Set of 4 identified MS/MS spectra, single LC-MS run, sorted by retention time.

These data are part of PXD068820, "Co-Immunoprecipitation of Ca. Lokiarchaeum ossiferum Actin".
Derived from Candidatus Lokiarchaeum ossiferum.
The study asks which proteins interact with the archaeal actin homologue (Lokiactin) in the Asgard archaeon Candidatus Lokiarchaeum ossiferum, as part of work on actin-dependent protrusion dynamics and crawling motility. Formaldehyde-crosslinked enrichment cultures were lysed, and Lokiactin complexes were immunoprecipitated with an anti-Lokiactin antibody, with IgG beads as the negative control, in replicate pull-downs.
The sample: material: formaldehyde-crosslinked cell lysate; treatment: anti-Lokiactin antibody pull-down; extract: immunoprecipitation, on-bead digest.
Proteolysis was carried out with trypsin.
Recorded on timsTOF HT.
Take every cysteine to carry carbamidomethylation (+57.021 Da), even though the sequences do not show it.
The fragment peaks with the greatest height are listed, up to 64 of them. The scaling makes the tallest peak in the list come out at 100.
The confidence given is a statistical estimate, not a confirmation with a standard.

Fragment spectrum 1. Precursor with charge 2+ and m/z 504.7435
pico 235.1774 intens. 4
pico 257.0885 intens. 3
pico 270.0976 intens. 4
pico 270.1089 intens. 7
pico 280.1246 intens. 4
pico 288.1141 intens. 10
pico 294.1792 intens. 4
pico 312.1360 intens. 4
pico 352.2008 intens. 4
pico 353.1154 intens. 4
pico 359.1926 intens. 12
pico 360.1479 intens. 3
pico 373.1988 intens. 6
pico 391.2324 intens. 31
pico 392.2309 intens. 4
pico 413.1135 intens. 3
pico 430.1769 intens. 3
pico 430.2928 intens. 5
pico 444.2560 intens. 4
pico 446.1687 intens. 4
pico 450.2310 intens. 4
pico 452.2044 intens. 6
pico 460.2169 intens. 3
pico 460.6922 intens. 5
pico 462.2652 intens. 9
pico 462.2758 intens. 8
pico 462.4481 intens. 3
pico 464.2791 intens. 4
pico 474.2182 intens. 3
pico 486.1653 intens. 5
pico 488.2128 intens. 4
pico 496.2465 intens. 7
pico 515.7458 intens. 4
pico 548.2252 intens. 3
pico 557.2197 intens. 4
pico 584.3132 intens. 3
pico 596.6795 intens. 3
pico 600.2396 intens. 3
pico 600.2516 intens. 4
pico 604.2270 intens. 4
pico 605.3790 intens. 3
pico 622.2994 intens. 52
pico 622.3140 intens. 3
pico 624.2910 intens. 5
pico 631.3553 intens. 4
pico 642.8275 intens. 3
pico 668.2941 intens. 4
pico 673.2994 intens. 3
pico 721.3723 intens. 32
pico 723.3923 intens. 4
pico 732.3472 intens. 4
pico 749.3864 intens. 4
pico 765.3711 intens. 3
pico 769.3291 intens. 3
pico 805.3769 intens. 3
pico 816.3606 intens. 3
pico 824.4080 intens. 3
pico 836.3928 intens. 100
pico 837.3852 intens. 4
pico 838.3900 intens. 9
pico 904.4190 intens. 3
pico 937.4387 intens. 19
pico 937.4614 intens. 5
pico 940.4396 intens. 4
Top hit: ATDVCAPFK, probability 99%
Chemical formula: C44H69N11O14S
Share of listed intensity explained: 56%
Source protein: CTCHY-type domain-containing protein (NEF87_002487, A0ABY6HRR0)
Residues: 159-167
Peak annotations:
pico 235.1774 intens. 4 (?)
pico 257.0885 intens. 3 (?)
pico 270.0976 intens. 4 (?)
pico 270.1089 intens. 7 (b(3)-H2O)
pico 280.1246 intens. 4 (?)
pico 288.1141 intens. 10 (b(3))
pico 294.1792 intens. 4 (y(2))
pico 312.1360 intens. 4 (?)
pico 352.2008 intens. 4 (?)
pico 353.1154 intens. 4 (?)
pico 359.1926 intens. 12 (?)
pico 360.1479 intens. 3 (?)
pico 373.1988 intens. 6 (?)
pico 391.2324 intens. 31 (y(3))
pico 392.2309 intens. 4 (?)
pico 413.1135 intens. 3 (?)
pico 430.1769 intens. 3 (?)
pico 430.2928 intens. 5 (?)
pico 444.2560 intens. 4 (y(4)-H2O)
pico 446.1687 intens. 4 (DVCA internal)
pico 450.2310 intens. 4 (?)
pico 452.2044 intens. 6 (?)
pico 460.2169 intens. 3 (y(8)-H2O^2+)
pico 460.6922 intens. 5 (?)
pico 462.2652 intens. 9 (?)
pico 462.2758 intens. 8 (y(4))
pico 462.4481 intens. 3 (?)
pico 464.2791 intens. 4 (?)
pico 474.2182 intens. 3 (?)
pico 486.1653 intens. 5 (?)
pico 488.2128 intens. 4 (?)
pico 496.2465 intens. 7 (?)
pico 515.7458 intens. 4 (?)
pico 548.2252 intens. 3 (?)
pico 557.2197 intens. 4 (?)
pico 584.3132 intens. 3 (?)
pico 596.6795 intens. 3 (?)
pico 600.2396 intens. 3 (b(6)-H2O)
pico 600.2516 intens. 4 (?)
pico 604.2270 intens. 4 (?)
pico 605.3790 intens. 3 (?)
pico 622.2994 intens. 52 (y(5))
pico 622.3140 intens. 3 (?)
pico 624.2910 intens. 5 (?)
pico 631.3553 intens. 4 (?)
pico 642.8275 intens. 3 (?)
pico 668.2941 intens. 4 (?)
pico 673.2994 intens. 3 (?)
pico 721.3723 intens. 32 (y(6))
pico 723.3923 intens. 4 (?)
pico 732.3472 intens. 4 (?)
pico 749.3864 intens. 4 (?)
pico 765.3711 intens. 3 (?)
pico 769.3291 intens. 3 (?)
pico 805.3769 intens. 3 (?)
pico 816.3606 intens. 3 (?)
pico 824.4080 intens. 3 (?)
pico 836.3928 intens. 100 (y(7))
pico 837.3852 intens. 4 (?)
pico 838.3900 intens. 9 (?)
pico 904.4190 intens. 3 (?)
pico 937.4387 intens. 19 (y(8))
pico 937.4614 intens. 5 (?)
pico 940.4396 intens. 4 (?)

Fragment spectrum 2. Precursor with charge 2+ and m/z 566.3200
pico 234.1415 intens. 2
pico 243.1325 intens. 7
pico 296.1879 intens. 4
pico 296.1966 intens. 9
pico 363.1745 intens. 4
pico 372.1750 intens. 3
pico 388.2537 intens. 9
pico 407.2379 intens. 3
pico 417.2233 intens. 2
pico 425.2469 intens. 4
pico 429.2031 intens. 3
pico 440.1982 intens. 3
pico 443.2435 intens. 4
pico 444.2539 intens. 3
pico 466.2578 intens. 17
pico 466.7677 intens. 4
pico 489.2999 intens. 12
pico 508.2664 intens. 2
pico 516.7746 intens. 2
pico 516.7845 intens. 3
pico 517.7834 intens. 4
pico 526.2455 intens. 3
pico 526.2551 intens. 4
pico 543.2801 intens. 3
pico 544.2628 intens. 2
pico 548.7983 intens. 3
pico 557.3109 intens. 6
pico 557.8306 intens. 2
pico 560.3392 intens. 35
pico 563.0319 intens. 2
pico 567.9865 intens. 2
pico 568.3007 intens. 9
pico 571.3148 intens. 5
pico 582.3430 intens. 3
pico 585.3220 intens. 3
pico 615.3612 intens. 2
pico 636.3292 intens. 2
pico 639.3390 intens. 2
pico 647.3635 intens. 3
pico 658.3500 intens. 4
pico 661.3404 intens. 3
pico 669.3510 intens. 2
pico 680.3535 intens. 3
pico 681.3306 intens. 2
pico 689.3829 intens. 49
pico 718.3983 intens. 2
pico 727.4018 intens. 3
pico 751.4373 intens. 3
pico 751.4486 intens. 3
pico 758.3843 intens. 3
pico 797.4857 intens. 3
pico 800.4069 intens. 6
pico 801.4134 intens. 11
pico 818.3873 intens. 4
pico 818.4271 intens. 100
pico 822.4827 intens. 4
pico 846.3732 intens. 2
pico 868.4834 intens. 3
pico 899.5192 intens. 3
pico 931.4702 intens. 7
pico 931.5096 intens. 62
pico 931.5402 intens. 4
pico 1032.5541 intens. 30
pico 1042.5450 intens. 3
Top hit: VTIEEATLQK, probability 99%
Chemical formula: C49H86N12O18
Share of listed intensity explained: 68%
Source protein: 50S ribosomal protein L24 (NEF87_003557, A0ABY6HY79)
Residues: 76-85
Peak annotations:
pico 234.1415 intens. 2 (?)
pico 243.1325 intens. 7 (IE internal)
pico 296.1879 intens. 4 (?)
pico 296.1966 intens. 9 (b(3)-H2O)
pico 363.1745 intens. 4 (?)
pico 372.1750 intens. 3 (IEE internal)
pico 388.2537 intens. 9 (y(3))
pico 407.2379 intens. 3 (?)
pico 417.2233 intens. 2 (?)
pico 425.2469 intens. 4 (?)
pico 429.2031 intens. 3 (?)
pico 440.1982 intens. 3 (?)
pico 443.2435 intens. 4 (b(4))
pico 444.2539 intens. 3 (?)
pico 466.2578 intens. 17 (y(8)^2+)
pico 466.7677 intens. 4 (?)
pico 489.2999 intens. 12 (y(4))
pico 508.2664 intens. 2 (y(9)-NH3^2+)
pico 516.7746 intens. 2 (?)
pico 516.7845 intens. 3 (y(9)^2+)
pico 517.7834 intens. 4 (?)
pico 526.2455 intens. 3 (?)
pico 526.2551 intens. 4 (?)
pico 543.2801 intens. 3 (?)
pico 544.2628 intens. 2 (?)
pico 548.7983 intens. 3 (?)
pico 557.3109 intens. 6 (parent-H2O^2+)
pico 557.8306 intens. 2 (?)
pico 560.3392 intens. 35 (y(5))
pico 563.0319 intens. 2 (?)
pico 567.9865 intens. 2 (?)
pico 568.3007 intens. 9 (?)
pico 571.3148 intens. 5 (?)
pico 582.3430 intens. 3 (?)
pico 585.3220 intens. 3 (?)
pico 615.3612 intens. 2 (?)
pico 636.3292 intens. 2 (?)
pico 639.3390 intens. 2 (?)
pico 647.3635 intens. 3 (?)
pico 658.3500 intens. 4 (?)
pico 661.3404 intens. 3 (?)
pico 669.3510 intens. 2 (?)
pico 680.3535 intens. 3 (?)
pico 681.3306 intens. 2 (?)
pico 689.3829 intens. 49 (y(6))
pico 718.3983 intens. 2 (?)
pico 727.4018 intens. 3 (?)
pico 751.4373 intens. 3 (?)
pico 751.4486 intens. 3 (?)
pico 758.3843 intens. 3 (?)
pico 797.4857 intens. 3 (?)
pico 800.4069 intens. 6 (y(7)-H2O)
pico 801.4134 intens. 11 (?)
pico 818.3873 intens. 4 (?)
pico 818.4271 intens. 100 (y(7))
pico 822.4827 intens. 4 (?)
pico 846.3732 intens. 2 (?)
pico 868.4834 intens. 3 (?)
pico 899.5192 intens. 3 (?)
pico 931.4702 intens. 7 (?)
pico 931.5096 intens. 62 (y(8))
pico 931.5402 intens. 4 (?)
pico 1032.5541 intens. 30 (y(9))
pico 1042.5450 intens. 3 (?)

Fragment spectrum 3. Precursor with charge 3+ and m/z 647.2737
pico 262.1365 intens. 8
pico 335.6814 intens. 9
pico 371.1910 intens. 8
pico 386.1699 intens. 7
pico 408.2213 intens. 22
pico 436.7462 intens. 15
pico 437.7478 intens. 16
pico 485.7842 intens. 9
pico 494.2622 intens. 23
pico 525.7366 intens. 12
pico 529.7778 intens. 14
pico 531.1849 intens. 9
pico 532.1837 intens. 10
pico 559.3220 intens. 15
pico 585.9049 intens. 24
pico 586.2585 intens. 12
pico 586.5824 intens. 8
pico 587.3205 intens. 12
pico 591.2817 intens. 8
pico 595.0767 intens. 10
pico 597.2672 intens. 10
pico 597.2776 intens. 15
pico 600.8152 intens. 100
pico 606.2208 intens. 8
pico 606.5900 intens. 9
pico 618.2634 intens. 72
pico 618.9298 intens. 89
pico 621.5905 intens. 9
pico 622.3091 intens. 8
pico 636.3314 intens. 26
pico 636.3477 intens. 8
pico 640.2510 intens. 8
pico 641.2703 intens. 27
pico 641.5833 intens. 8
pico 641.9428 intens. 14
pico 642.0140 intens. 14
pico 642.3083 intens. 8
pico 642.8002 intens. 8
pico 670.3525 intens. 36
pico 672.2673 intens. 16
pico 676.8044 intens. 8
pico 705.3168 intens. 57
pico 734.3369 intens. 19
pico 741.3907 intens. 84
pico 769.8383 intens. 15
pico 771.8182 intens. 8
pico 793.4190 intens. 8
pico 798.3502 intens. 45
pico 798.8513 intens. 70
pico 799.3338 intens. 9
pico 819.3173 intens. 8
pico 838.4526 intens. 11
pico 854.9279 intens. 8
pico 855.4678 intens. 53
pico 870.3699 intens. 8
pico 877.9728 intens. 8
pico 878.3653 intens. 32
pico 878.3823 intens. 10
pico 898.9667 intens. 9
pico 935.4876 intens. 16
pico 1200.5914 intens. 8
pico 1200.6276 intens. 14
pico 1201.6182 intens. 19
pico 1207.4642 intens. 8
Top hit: SPCGEGTTTWEHYQMR, probability 90%
Chemical formula: C81H118N24O28S2
Share of listed intensity explained: 30%
Source protein: Small ribosomal subunit protein uS10 (rps10, A0ABY6HK25)
Residues: 52-67
Peak annotations:
pico 262.1365 intens. 8 (?)
pico 335.6814 intens. 9 (?)
pico 371.1910 intens. 8 (?)
pico 386.1699 intens. 7 (?)
pico 408.2213 intens. 22 (?)
pico 436.7462 intens. 15 (?)
pico 437.7478 intens. 16 (?)
pico 485.7842 intens. 9 (?)
pico 494.2622 intens. 23 (?)
pico 525.7366 intens. 12 (?)
pico 529.7778 intens. 14 (?)
pico 531.1849 intens. 9 (b(5))
pico 532.1837 intens. 10 (?)
pico 559.3220 intens. 15 (?)
pico 585.9049 intens. 24 (?)
pico 586.2585 intens. 12 (?)
pico 586.5824 intens. 8 (?)
pico 587.3205 intens. 12 (?)
pico 591.2817 intens. 8 (?)
pico 595.0767 intens. 10 (?)
pico 597.2672 intens. 10 (?)
pico 597.2776 intens. 15 (y(4))
pico 600.8152 intens. 100 (?)
pico 606.2208 intens. 8 (?)
pico 606.5900 intens. 9 (?)
pico 618.2634 intens. 72 (y(15)^3+)
pico 618.9298 intens. 89 (?)
pico 621.5905 intens. 9 (?)
pico 622.3091 intens. 8 (?)
pico 636.3314 intens. 26 (?)
pico 636.3477 intens. 8 (?)
pico 640.2510 intens. 8 (?)
pico 641.2703 intens. 27 (parent-H2O^3+)
pico 641.5833 intens. 8 (?)
pico 641.9428 intens. 14 (?)
pico 642.0140 intens. 14 (?)
pico 642.3083 intens. 8 (?)
pico 642.8002 intens. 8 (?)
pico 670.3525 intens. 36 (?)
pico 672.2673 intens. 16 (b(12)^2+)
pico 676.8044 intens. 8 (y(10)^2+)
pico 705.3168 intens. 57 (y(11)^2+)
pico 734.3369 intens. 19 (y(5))
pico 741.3907 intens. 84 (?)
pico 769.8383 intens. 15 (y(12)^2+)
pico 771.8182 intens. 8 (?)
pico 793.4190 intens. 8 (?)
pico 798.3502 intens. 45 (y(13)^2+)
pico 798.8513 intens. 70 (y(13)^2+ isotope)
pico 799.3338 intens. 9 (?)
pico 819.3173 intens. 8 (?)
pico 838.4526 intens. 11 (?)
pico 854.9279 intens. 8 (?)
pico 855.4678 intens. 53 (?)
pico 870.3699 intens. 8 (?)
pico 877.9728 intens. 8 (?)
pico 878.3653 intens. 32 (y(14)^2+)
pico 878.3823 intens. 10 (?)
pico 898.9667 intens. 9 (?)
pico 935.4876 intens. 16 (?)
pico 1200.5914 intens. 8 (?)
pico 1200.6276 intens. 14 (?)
pico 1201.6182 intens. 19 (?)
pico 1207.4642 intens. 8 (?)

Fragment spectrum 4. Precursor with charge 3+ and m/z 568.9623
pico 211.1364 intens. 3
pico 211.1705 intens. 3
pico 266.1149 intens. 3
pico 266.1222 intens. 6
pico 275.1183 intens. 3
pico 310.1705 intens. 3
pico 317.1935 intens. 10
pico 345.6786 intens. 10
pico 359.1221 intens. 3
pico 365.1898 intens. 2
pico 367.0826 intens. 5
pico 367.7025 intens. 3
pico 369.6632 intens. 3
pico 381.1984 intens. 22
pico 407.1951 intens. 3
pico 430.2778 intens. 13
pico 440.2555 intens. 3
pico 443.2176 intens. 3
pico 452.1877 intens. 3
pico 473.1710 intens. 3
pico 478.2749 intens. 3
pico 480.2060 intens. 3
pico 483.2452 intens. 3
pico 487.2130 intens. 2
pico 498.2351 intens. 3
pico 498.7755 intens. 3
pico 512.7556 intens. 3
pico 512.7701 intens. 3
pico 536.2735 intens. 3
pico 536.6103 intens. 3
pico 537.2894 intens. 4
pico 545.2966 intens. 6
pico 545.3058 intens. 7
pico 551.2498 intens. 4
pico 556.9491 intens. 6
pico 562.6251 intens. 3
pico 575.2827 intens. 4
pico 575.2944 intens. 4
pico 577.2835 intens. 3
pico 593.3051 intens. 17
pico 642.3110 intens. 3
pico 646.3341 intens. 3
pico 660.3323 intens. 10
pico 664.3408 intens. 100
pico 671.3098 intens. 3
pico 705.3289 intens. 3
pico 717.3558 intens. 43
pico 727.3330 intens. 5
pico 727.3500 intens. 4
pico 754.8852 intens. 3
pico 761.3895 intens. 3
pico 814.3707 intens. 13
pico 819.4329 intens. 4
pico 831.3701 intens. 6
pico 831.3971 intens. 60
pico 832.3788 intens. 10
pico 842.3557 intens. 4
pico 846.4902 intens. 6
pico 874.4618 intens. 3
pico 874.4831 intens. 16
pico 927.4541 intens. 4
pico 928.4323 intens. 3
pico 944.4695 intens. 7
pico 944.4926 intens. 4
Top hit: GAHVLDAPINGDDLAAR, probability 99%
Chemical formula: C72H117N23O25
Share of listed intensity explained: 70%
Source protein: 2-hydroxy-3-oxopropionate reductase (NEF87_002909, A0ABY6HVN7)
Residues: 114-130
Peak annotations:
pico 211.1364 intens. 3 (?)
pico 211.1705 intens. 3 (?)
pico 266.1149 intens. 3 (?)
pico 266.1222 intens. 6 (b(3))
pico 275.1183 intens. 3 (?)
pico 310.1705 intens. 3 (?)
pico 317.1935 intens. 10 (y(3))
pico 345.6786 intens. 10 (?)
pico 359.1221 intens. 3 (?)
pico 365.1898 intens. 2 (b(4))
pico 367.0826 intens. 5 (?)
pico 367.7025 intens. 3 (?)
pico 369.6632 intens. 3 (?)
pico 381.1984 intens. 22 (b(8)^2+)
pico 407.1951 intens. 3 (y(8)-H2O^2+)
pico 430.2778 intens. 13 (y(4))
pico 440.2555 intens. 3 (?)
pico 443.2176 intens. 3 (?)
pico 452.1877 intens. 3 (?)
pico 473.1710 intens. 3 (?)
pico 478.2749 intens. 3 (b(5))
pico 480.2060 intens. 3 (?)
pico 483.2452 intens. 3 (?)
pico 487.2130 intens. 2 (?)
pico 498.2351 intens. 3 (?)
pico 498.7755 intens. 3 (?)
pico 512.7556 intens. 3 (y(10)-NH3^2+)
pico 512.7701 intens. 3 (?)
pico 536.2735 intens. 3 (?)
pico 536.6103 intens. 3 (?)
pico 537.2894 intens. 4 (?)
pico 545.2966 intens. 6 (?)
pico 545.3058 intens. 7 (y(5))
pico 551.2498 intens. 4 (?)
pico 556.9491 intens. 6 (?)
pico 562.6251 intens. 3 (?)
pico 575.2827 intens. 4 (?)
pico 575.2944 intens. 4 (b(6)-H2O)
pico 577.2835 intens. 3 (?)
pico 593.3051 intens. 17 (b(6))
pico 642.3110 intens. 3 (y(6)-H2O)
pico 646.3341 intens. 3 (b(7)-H2O)
pico 660.3323 intens. 10 (y(6))
pico 664.3408 intens. 100 (b(7))
pico 671.3098 intens. 3 (?)
pico 705.3289 intens. 3 (?)
pico 717.3558 intens. 43 (y(7))
pico 727.3330 intens. 5 (?)
pico 727.3500 intens. 4 (?)
pico 754.8852 intens. 3 (?)
pico 761.3895 intens. 3 (b(8))
pico 814.3707 intens. 13 (y(8)-NH3)
pico 819.4329 intens. 4 (?)
pico 831.3701 intens. 6 (?)
pico 831.3971 intens. 60 (y(8))
pico 832.3788 intens. 10 (?)
pico 842.3557 intens. 4 (?)
pico 846.4902 intens. 6 (a(9))
pico 874.4618 intens. 3 (?)
pico 874.4831 intens. 16 (b(9))
pico 927.4541 intens. 4 (y(9)-NH3)
pico 928.4323 intens. 3 (?)
pico 944.4695 intens. 7 (y(9))
pico 944.4926 intens. 4 (?)